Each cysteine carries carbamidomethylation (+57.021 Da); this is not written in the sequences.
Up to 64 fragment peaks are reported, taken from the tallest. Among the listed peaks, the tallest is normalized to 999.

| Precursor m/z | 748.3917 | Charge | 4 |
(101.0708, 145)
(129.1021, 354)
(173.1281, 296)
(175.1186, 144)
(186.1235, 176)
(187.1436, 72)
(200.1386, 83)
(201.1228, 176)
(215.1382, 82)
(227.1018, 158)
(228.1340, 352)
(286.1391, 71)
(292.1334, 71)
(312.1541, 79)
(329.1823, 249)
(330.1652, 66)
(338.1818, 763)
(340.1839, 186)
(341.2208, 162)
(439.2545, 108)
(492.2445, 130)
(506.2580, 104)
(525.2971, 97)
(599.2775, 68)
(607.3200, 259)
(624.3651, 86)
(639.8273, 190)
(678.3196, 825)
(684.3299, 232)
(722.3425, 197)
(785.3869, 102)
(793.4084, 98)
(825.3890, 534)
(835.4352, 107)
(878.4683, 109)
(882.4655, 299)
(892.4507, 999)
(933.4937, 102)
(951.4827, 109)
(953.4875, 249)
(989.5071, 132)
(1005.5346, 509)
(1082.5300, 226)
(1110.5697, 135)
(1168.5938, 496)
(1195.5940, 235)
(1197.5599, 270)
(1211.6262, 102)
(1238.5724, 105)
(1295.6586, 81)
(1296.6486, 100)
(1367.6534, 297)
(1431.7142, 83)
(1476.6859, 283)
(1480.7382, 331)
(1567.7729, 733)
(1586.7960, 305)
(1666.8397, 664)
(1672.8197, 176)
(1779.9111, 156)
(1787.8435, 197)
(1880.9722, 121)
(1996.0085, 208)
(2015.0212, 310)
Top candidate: GKPEIVGSNLDTLVSIGLDEKFPQDYR
Estimated probability: 98%
PTMs: none
Mass error: -0.7 ppm
Share of listed intensity explained: 58%
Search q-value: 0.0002
Precursor neutral mass: 2989.538 Da
Annotation: 678.3196 is y5+, 338.1818 is y2+, 1567.7729 is y13+, 1666.8397 is y14+, 825.3890 is y6+, 228.1340 is NL internal, 1480.7382 is y12+, 882.4655 is b9+, 1367.6534 is y11+, 173.1281 is SI-CO internal, 1197.5599 is y9+, 953.4875 is y7+, 684.3299 is y11++, 1082.5300 is y8+, 1996.0085 is y17+, 340.1839 is PEI internal, 186.1235 is b2+, 201.1228 is SI internal, 227.1018 is PE internal, 1779.9111 is y15+, 101.0708 is immonium Q, 175.1186 is y1+, 1110.5697 is b11+, 989.5071 is y17-H2O++, 1880.9722 is y16+, 439.2545 is PEIV internal, 1211.6262 is b12+, 525.2971 is b5+, 624.3651 is b6+, 200.1386 is NL-CO internal, 215.1382 is TL internal, 312.1541 is LDT-H2O internal, 187.1436 is TL-CO internal, 286.1391 is GLD internal, 599.2775 is y9++, 330.1652 is LDT internal

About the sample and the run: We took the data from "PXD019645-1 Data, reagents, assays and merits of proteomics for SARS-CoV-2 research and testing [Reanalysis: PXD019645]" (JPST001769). The proteins were cleaved with trypsin. Instrument of acquisition: Orbitrap Fusion Lumos.